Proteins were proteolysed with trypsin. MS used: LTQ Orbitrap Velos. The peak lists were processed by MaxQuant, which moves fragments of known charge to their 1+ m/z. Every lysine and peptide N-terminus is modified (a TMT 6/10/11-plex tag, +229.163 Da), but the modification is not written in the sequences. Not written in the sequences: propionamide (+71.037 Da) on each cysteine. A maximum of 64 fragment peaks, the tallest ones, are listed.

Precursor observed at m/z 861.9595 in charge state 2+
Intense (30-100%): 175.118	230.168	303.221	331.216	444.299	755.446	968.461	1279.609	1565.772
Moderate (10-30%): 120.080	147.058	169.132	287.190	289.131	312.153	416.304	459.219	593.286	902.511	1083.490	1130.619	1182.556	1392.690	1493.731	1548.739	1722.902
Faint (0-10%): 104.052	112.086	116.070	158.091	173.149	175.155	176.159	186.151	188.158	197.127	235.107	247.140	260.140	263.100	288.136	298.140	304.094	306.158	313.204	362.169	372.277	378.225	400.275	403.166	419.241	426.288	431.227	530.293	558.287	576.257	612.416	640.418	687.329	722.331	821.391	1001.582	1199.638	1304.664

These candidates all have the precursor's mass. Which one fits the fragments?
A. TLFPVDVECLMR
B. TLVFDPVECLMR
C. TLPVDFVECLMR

C: TLPVDFVECLMR. The b and y ions that match come to 14 for A, 14 for B and 19 for C.

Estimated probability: 99%
Fragment matches:
175.118  y1+
306.158  y2+
419.241  y3+
593.286  y4+
722.331  y5+
821.391  y6+
968.461  y7+
1083.490  y8+
1182.556  y9+
1279.609  y10+
1392.690  y11+
331.216  b1+
444.299  b2+
640.418  b4+
755.446  b5+
902.511  b6+
1001.582  b7+
1130.619  b8+
1304.664  b9+
158.091  y1-NH3+
289.131  y2-NH3+
576.257  y4-NH3+
426.288  b2-H2O+
303.221  a1+
416.304  a2+
1722.902  prec+
169.132  internal PV-CO
197.127  internal PV
235.107  internal DF-CO
247.140  internal FV
260.140  internal CL-CO
263.100  internal DF
288.136  internal CL
304.094  internal EC
312.153  internal PVD
362.169  internal VDF
459.219  internal PVDF
558.287  internal PVDFV
687.329  internal PVDFVE
104.052  M immonium
112.086  R-NH3 immonium
120.080  F immonium
230.168  whole tag